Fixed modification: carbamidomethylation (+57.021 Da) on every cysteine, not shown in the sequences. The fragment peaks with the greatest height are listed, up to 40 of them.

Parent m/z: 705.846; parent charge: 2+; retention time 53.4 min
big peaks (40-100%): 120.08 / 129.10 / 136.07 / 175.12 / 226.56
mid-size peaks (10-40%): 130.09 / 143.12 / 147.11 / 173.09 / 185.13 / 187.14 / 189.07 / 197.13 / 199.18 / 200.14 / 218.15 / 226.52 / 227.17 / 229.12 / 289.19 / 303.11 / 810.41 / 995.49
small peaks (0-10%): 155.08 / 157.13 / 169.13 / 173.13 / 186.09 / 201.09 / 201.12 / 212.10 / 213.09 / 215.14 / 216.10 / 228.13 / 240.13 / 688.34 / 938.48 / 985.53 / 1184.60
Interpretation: MGNLGQMNYIAAK
Estimated probability: 0.99
Modified residues: none | Elemental formula: C60H99N17O18S2 | Calculated mass: 1409.6795 Da | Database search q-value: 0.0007
Assignments:
129.10 → y1-H2O+
136.07 → Imm-Y
303.11 → b3+
995.49 → y9+
147.11 → y1+
289.19 → y3+
200.14 → y2-H2O+
130.09 → y1-NH3+
218.15 → y2+
810.41 → y7+
189.07 → b2+
938.48 → y8+
201.12 → y2-NH3+

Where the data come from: The sample: material: tomb wall material. The peptides come from proteins digested with trypsin. Instrument: Orbitrap Exploris 480.